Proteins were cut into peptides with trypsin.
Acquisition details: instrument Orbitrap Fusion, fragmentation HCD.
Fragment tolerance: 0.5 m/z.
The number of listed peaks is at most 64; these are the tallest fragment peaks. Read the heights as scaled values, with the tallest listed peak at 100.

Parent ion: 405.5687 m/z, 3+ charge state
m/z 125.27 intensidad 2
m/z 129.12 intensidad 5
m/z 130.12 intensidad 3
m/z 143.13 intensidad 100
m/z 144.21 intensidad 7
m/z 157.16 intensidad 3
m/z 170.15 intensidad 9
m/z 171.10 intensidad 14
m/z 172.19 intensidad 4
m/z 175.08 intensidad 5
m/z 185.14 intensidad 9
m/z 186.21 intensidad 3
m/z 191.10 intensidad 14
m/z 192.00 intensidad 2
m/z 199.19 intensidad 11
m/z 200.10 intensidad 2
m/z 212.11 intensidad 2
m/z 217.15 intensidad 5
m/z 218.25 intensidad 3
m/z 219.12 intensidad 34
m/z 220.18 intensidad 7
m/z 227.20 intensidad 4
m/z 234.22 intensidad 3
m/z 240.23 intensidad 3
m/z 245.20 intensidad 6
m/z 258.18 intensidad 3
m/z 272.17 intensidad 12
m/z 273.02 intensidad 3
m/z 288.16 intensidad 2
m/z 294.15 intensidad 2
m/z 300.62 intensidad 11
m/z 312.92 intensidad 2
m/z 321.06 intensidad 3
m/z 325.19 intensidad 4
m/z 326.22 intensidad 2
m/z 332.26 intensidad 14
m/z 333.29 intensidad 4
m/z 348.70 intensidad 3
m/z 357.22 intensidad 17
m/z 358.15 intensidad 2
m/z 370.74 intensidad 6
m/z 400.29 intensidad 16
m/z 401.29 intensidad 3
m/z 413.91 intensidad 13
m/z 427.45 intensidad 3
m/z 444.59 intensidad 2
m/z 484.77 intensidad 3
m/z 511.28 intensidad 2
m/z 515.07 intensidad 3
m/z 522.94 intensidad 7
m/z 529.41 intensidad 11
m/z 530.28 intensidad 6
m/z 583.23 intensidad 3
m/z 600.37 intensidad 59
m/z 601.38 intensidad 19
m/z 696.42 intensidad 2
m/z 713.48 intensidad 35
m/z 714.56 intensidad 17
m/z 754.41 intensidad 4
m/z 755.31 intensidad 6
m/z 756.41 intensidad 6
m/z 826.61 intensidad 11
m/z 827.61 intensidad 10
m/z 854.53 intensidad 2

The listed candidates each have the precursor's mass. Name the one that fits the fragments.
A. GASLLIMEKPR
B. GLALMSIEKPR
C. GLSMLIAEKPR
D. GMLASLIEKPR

Chosen: C (GLSMLIAEKPR).

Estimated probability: 99%
Explained peaks:
143.13: a2
157.16: y1-H2O
171.10: b2
175.08: y1
258.18: b3
272.17: y2
300.62: y5(2+)
357.22: y6(2+)
400.29: y3
401.29: y3 13C
413.91: y7(2+)
511.28: y4-H2O
522.94: y9(2+)
529.41: y4
600.37: y5
601.38: y5 13C
713.48: y6
714.56: y6 13C
826.61: y7